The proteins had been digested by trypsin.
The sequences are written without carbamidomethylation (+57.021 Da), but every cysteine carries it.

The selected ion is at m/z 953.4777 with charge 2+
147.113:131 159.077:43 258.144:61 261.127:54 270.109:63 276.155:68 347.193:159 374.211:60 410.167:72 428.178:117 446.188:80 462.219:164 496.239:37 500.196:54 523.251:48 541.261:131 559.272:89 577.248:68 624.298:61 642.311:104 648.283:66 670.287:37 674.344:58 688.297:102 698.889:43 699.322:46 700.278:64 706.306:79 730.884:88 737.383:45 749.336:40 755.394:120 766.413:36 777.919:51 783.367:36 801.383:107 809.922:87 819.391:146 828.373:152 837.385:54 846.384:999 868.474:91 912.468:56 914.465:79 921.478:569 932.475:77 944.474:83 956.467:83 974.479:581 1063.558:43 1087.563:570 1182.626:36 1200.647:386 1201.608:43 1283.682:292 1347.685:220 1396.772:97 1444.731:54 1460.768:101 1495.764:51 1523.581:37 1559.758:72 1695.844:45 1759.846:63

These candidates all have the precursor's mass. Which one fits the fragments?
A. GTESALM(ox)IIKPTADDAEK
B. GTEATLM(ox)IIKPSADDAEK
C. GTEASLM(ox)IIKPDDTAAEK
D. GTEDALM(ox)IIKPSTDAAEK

It is A, GTESALM(ox)IIKPTADDAEK.

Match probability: 99%
What each peak is: 846.38 y8+ | 974.48 y9+ | 1087.56 y10+ | 921.48 p-CH4SO++ | 1200.65 y11+ | 1283.68 y12-CH4SO+ | 1347.69 y12+ | 462.22 y4+ | 347.19 y3+ | 828.37 y8-H2O+ | 819.39 b8+ | 147.11 y1+ | 541.26 b6-H2O+ | 755.39 b8-CH4SO+ | 428.18 b5-H2O+ | 801.38 b8-H2O+ | 642.31 b7-CH4SO+ | 688.30 b7-H2O+ | 1460.77 y13+ | 1396.77 y13-CH4SO+ | 868.47 b9-CH4SO+ | 559.27 b6+ | 730.88 y13++ | 809.92 y15++ | 944.47 p-H2O++ | 956.47 y9-H2O+ | 446.19 b5+ | 914.47 b9-H2O+ | 706.31 b7+ | 932.48 b9+ | 1559.76 b15+ | 276.16 y2+ | 577.25 y5+ | 648.28 y6+ | 270.11 b3-H2O+ | 1759.85 b17+ | 258.14 y2-H2O+ | 374.21 internal LM(ox)I | 674.34 y12++ | 500.20 internal PTADD | 1444.73 b14+ | 261.13 internal LM(ox) | 777.92 y15-CH4SO++ | 1495.76 b15-CH4SO+ | 1695.84 b17-CH4SO+ | 159.08 b2+ | 698.89 y13-CH4SO++ | 749.34 y7+ | 1182.63 y11-H2O+ | 766.41 y14++